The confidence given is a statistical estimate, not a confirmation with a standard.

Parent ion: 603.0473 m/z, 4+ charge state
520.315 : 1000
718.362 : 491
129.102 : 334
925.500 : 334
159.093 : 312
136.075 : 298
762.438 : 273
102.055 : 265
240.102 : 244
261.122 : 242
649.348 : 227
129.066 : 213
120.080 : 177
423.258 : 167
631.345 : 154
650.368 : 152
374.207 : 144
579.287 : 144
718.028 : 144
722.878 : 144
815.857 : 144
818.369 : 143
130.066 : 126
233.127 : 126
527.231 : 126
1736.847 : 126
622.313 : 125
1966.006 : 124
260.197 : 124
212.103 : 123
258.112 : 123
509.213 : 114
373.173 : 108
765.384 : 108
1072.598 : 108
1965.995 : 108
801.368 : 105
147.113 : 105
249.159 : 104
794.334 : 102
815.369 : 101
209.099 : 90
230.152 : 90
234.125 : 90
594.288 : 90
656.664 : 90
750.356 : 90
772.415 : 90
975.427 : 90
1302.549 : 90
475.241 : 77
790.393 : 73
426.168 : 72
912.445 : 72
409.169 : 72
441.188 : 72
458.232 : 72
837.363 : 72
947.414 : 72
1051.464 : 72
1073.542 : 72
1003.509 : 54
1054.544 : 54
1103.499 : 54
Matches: {"EQWTKYEEDKFYLEPYLK": "confident"}
Formula: C115H161N23O34
Calculated mass: 2408.1576 Da
From protein: Cytochrome b-c1 complex subunit 7 (UQCRB, A0A4X1U2M7)
Location: 79-96
Residues whose order the peaks leave open: E1-Q2, Y6-E7, E8-F11
Peak annotations: 102.055 a1 | 120.080 imm. F | 129.102 y1-H2O | 136.075 imm. Y | 147.113 y1 | 159.093 imm. W | 230.152 TK internal | 233.127 PY-CO internal | 240.102 b2-H2O | 258.112 b2 | 260.197 y2 | 261.122 PY internal | 373.173 EDK internal | 374.207 PYL internal | 423.258 y3 | 520.315 y4 | 527.231 b4-H2O | 622.313 y14^3+ | 631.345 y5-H2O | 649.348 y5 | 718.028 y16^3+ | 722.878 y11^2+ | 762.438 y6 | 815.369 b12-H2O^2+ | 815.857 b12-NH3^2+ | 818.369 b6-H2O | 925.500 y7 | 947.414 b7-H2O | 1054.544 y8-H2O | 1736.847 y13 | 1965.995 y15

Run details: Species of origin: Sus scrofa domesticus. Sperm pellets extracted in urea/thiourea/CHAPS buffer, cleaned by 1D SDS-PAGE, in-gel trypsin digestion; nanoLC C18 180 min gradient on TripleTOF 5600, data-dependent acquisition for the spectral library and SWATH for quantification. Conditions of this sample: material: spermatozoa. The peptides come from proteins digested with trypsin. Spectra from TripleTOF 5600.